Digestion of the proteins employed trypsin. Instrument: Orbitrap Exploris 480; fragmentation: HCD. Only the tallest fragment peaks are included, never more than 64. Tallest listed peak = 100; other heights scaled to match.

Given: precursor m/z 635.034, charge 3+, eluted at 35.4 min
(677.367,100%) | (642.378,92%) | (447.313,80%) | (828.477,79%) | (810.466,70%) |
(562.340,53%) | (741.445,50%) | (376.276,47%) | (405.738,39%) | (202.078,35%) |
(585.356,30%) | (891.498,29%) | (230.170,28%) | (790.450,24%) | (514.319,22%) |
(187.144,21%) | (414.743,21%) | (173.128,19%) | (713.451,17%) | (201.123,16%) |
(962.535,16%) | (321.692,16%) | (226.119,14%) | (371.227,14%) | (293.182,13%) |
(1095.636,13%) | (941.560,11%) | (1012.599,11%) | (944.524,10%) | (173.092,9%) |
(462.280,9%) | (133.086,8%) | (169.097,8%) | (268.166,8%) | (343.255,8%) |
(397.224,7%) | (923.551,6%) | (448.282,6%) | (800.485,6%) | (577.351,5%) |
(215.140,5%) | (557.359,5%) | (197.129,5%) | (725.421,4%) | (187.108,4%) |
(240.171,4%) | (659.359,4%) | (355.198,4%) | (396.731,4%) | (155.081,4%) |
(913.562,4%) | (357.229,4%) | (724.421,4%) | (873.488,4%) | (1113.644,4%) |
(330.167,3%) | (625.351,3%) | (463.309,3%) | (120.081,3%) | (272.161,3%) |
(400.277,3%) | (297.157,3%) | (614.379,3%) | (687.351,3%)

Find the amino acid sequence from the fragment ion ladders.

The precursor is at m/z 635.034, its charge is 3+, and its neutral mass is 1902.080 Da.

y series | from C-terminus | start H2O + H+ (19.018):
y1 376.276: +357.258 = K(+229.16)
y2 447.313: +71.037 = A
y3 562.340: +115.027 = D
y4 677.367: +115.027 = D
y5 790.450: +113.083 = L/I
y6 891.498: +101.048 = T
y7 962.535: +71.037 = A
Remainder from the last y ion to MH+: 940.55 = a gap that this step does not resolve

For the b series, read from the N-terminus and start from a proton (1.007):
b1 343.255: +342.248 = L/I with the terminal +229.16
b2 400.277: +57.022 = G
b3 514.319: +114.042 = N
b4 585.356: +71.037 = A
b5 642.378: +57.022 = G
b6 741.445: +99.067 = V
b7 828.477: +87.032 = S
b8 941.560: +113.083 = L/I
b9 1012.599: +71.039 = A
b10 1113.644: +101.045 = T

Peptide: [TMT6plex]-IGNAGVSIATLDDAK[TMT6plex] | calculated mass: 1902.083 Da. The ladders do not distinguish L from I.

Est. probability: 0.99
Fragment annotation:
int(AT-H2O): 155.081
int(VS-H2O): 169.097
int(AT): 173.092
int(SI-CO): 173.128
int(VS): 187.108
int(TL-CO): 187.144
int(TL-H2O): 197.129
int(SI): 201.123
int(TL): 215.140
whole tag: 230.170
int(SIA): 272.161
int(TLD): 330.167
b1+: 343.255
int(VSIA): 371.227
y1+: 376.276
b2+: 400.277
y2+: 447.313
b3+: 514.319
a4+: 557.359
y3+: 562.340
b4+: 585.356
a5+: 614.379
b5-NH3+: 625.351
b5+: 642.378
y4-H2O+: 659.359
y4+: 677.367
a6+: 713.451
b6-NH3+: 724.421
b6+: 741.445
y5+: 790.450
a7+: 800.485
b7-H2O+: 810.466
b7+: 828.477
y6-H2O+: 873.488
y6+: 891.498
a8+: 913.562
b8-H2O+: 923.551
b8+: 941.560
y7-H2O+: 944.524
y7+: 962.535
b9+: 1012.599
b10-H2O+: 1095.636
b10+: 1113.644